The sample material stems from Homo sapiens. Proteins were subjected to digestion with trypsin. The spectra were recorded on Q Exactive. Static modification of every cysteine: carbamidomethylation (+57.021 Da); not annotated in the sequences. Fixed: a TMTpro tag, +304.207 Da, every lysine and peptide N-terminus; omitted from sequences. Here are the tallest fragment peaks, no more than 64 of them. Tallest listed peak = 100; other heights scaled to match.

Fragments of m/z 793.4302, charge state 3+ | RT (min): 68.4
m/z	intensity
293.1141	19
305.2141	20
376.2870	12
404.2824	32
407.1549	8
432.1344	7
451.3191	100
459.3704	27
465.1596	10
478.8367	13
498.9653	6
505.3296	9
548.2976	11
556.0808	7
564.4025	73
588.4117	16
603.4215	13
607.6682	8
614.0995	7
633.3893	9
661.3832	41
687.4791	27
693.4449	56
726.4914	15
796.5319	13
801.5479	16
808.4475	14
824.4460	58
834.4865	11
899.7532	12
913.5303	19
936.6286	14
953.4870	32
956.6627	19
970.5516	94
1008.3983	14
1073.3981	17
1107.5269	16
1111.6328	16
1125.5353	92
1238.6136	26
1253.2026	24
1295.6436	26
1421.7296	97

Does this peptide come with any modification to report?
Nope.

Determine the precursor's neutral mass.
Applying (m/z − 1.00728) × 3 yields 2377.269 Da.

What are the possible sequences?
ENIYEGDLGLGGYELK (almost certain)

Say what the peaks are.
ion	m/z
int YE	293.1141
cleaved tag	305.2141
int GGYE	407.1549
y1	451.3191
int YEGD	465.1596
b2	548.2976
y2	564.4025
a3	633.3893
b3	661.3832
y3	693.4449
b4	824.4460
y5	913.5303
b5	953.4870
y6	970.5516
b7-H2O	1107.5269
b7	1125.5353
b8	1238.6136
b9	1295.6436